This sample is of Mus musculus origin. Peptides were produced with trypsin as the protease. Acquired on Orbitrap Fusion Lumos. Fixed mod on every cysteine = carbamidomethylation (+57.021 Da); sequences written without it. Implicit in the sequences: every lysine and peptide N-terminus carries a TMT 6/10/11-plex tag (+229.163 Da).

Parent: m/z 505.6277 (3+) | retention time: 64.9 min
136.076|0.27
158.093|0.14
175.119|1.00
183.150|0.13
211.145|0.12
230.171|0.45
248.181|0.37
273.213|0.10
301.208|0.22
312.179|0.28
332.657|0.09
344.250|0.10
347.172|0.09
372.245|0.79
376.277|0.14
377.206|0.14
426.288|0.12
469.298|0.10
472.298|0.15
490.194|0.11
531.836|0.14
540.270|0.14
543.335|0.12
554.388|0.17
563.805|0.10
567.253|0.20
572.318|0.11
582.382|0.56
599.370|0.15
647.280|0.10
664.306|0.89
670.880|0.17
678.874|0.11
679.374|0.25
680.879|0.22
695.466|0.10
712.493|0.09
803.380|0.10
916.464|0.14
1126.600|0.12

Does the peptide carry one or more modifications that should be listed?
Nope.

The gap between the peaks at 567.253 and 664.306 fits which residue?
The match is proline (P): gap 97.053, residue mass 97.053.

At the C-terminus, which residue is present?
It is arginine (R).

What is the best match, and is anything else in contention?
AAPLLRPGGYDR
Conf.: confident
Alternative assignments: none close

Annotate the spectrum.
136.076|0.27 Y immonium
158.093|0.14 y_1-NH3
175.119|1.00 y_1
183.150|0.13 int(PL-CO)
211.145|0.12 int(PL)
230.171|0.45 intact tag
248.181|0.37 n/a
273.213|0.10 a_1
301.208|0.22 b_1
312.179|0.28 n/a
332.657|0.09 y_6²⁺
344.250|0.10 a_2
347.172|0.09 n/a
372.245|0.79 b_2
376.277|0.14 n/a
377.206|0.14 n/a
426.288|0.12 b_6²⁺
469.298|0.10 b_3
472.298|0.15 n/a
490.194|0.11 int(PGGYD)
531.836|0.14 b_9²⁺
540.270|0.14 n/a
543.335|0.12 n/a
554.388|0.17 a_4
563.805|0.10 y_10-NH3²⁺
567.253|0.20 y_5
572.318|0.11 y_10²⁺
582.382|0.56 b_4
599.370|0.15 n/a
647.280|0.10 y_6-NH3
664.306|0.89 y_6
670.880|0.17 b_11²⁺
678.874|0.11 n/a
679.374|0.25 n/a
680.879|0.22 n/a
695.466|0.10 b_5
712.493|0.09 n/a
803.380|0.10 y_7-NH3
916.464|0.14 y_8-NH3
1126.600|0.12 y_10-NH3